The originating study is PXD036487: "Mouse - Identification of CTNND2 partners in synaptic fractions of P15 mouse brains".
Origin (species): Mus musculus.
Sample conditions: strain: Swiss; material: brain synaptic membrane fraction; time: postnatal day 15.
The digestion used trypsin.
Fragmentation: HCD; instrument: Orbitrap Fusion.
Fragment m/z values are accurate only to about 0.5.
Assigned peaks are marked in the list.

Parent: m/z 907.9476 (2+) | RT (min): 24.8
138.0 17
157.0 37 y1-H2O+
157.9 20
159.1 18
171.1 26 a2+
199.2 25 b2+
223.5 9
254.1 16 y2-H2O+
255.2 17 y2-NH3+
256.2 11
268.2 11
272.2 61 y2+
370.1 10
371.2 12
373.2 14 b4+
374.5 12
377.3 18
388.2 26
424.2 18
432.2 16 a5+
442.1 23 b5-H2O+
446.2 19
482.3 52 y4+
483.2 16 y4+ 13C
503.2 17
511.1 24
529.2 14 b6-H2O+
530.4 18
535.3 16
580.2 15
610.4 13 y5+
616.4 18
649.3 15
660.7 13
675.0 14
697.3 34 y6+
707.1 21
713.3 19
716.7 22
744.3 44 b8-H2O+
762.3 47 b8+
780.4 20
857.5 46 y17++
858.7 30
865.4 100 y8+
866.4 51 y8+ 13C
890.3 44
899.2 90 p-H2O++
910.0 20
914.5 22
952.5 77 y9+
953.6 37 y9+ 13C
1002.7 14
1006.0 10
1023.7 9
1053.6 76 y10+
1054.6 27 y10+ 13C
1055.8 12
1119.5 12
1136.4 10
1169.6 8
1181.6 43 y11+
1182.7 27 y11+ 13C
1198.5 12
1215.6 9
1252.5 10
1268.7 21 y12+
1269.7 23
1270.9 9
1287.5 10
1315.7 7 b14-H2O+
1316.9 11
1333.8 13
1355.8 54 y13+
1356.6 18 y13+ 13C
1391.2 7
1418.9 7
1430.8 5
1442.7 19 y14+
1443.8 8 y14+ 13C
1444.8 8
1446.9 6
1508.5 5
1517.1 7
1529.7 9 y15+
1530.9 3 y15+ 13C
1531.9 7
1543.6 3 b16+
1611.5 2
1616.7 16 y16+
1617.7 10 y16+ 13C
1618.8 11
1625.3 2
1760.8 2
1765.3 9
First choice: TPSSSSSQTSPASQPLPR
Match probability: 99%
Competing matches: nothing close
Modifications: none
Share of listed intensity explained: 60%
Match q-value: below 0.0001
From protein: Adenomatous polyposis coli protein 2 (Apc2, Q9Z1K7)
Protein positions: 1842-1859
Taxon: Mus musculus
Observed mass: 1813.881 Da
Order not fixed by the main ion series: P11-A12, P15-L16, P17-R18